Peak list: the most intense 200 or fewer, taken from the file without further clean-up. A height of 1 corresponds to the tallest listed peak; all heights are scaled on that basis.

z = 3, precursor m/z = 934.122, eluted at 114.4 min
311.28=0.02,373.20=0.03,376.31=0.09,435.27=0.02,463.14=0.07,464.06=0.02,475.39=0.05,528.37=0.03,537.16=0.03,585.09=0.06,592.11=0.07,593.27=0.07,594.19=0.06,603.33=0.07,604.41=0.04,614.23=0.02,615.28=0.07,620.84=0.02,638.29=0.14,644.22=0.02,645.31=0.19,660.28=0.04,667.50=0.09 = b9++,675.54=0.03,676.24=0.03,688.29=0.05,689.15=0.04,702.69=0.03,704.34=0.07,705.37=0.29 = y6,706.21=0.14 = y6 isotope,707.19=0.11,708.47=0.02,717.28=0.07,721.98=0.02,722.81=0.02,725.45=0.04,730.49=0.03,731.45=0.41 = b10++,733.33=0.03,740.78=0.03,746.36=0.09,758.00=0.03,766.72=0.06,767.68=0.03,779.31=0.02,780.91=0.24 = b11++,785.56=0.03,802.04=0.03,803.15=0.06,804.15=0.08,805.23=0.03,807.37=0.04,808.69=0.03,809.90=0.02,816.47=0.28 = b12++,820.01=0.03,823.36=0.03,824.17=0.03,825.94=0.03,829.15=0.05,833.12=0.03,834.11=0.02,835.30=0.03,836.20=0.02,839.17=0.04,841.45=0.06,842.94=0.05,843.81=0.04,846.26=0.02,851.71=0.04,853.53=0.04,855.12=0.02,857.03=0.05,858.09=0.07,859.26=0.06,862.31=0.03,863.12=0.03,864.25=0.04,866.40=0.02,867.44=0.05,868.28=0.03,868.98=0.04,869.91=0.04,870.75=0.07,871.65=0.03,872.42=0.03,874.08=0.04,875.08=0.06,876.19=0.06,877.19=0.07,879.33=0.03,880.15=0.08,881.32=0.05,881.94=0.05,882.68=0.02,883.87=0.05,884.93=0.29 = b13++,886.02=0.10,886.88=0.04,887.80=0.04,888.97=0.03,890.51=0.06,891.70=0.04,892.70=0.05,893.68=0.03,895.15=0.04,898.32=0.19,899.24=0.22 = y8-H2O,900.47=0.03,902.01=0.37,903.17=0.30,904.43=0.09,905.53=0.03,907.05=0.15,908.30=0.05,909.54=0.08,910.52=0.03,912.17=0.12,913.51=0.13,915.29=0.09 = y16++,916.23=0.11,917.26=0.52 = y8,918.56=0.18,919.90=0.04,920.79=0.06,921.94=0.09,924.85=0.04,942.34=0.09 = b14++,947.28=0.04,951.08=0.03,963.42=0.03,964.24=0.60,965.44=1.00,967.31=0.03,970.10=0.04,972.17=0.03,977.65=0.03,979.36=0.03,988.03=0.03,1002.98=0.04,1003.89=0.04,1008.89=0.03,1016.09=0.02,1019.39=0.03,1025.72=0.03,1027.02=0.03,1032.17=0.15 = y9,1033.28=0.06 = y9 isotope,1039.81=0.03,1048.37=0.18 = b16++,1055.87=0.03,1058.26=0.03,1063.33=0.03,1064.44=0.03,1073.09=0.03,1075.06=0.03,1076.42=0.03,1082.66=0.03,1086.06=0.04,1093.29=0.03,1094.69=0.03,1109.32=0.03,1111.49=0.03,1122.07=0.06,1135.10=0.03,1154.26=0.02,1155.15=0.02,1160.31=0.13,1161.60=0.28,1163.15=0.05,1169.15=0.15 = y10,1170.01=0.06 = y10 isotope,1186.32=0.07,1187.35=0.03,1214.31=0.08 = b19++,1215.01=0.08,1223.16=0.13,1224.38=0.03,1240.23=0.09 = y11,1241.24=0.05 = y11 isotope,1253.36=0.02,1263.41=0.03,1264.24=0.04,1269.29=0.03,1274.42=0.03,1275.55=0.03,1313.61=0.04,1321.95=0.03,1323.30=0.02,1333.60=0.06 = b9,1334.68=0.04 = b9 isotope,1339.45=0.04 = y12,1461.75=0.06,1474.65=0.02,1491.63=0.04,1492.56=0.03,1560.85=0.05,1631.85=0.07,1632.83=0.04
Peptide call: [TMT6plex]-NRDVEETLFQVAHDPDC[Carbamidomethyl]GDVVR 0.99
Mods: a TMT 6/10/11-plex tag on the N-terminus and carbamidomethylation on C17; Chemical formula: C115[13C]4H187N34[15N]O41S; Theoretical neutral mass: 2799.3449 Da; Matched intensity: 25%; Backbone bonds with an ion: 9 of 21; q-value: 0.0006; Neutral mass: 2799.344 Da; Stretches of unproven order: N1-E6, T7-F9, P15-D16, C17-D19, V20-R22

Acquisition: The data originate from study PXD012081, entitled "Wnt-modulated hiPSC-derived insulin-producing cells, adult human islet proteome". Taxon: Homo sapiens. Digestion protease: trypsin. Note that the data were acquired on Orbitrap Fusion with CID fragmentation. Low-resolution MS/MS; allow 0.5 m/z on fragment masses.